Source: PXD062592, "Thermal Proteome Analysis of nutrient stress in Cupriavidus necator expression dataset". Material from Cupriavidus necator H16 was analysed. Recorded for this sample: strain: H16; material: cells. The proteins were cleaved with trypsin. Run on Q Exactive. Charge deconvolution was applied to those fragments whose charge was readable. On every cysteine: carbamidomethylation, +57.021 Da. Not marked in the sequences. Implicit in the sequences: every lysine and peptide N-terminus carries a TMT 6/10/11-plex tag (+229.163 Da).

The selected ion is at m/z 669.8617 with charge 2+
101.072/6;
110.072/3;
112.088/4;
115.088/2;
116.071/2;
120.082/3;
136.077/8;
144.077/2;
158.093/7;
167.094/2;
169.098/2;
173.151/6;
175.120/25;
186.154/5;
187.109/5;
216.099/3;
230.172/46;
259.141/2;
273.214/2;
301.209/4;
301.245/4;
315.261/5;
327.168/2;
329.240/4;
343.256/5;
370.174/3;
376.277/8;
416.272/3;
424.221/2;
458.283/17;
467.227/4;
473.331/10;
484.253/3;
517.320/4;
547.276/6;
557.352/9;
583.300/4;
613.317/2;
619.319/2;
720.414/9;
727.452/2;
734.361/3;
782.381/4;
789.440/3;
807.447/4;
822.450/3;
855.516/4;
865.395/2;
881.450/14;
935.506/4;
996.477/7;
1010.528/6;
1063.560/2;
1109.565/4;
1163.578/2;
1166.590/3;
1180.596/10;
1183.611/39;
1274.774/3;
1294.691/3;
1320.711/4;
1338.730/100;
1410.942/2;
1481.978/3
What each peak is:
mz,ion
175.12,y(1)
619.32,y(5)
782.38,y(6)
881.45,y(7)
996.48,y(8)
343.26,b(1)
458.28,b(2)
557.35,b(3)
720.41,b(4)
807.45,b(5)
935.51,b(6)
1063.56,b(7)
158.09,y(1)-NH3
259.14,y(2)-NH3
789.44,b(5)-H2O
315.26,a(1)
1338.73,prec
101.07,Imm-Q
112.09,Imm-R-NH3
136.08,Imm-Y
230.17,whole tag
Peptide call: LDVYSQQTR
Assignment confidence: 0.99
Theoretical neutral mass: 1337.7142 Da | Bond coverage: 8 of 8 | From protein: Adenylate kinase (adk, Q0KE20)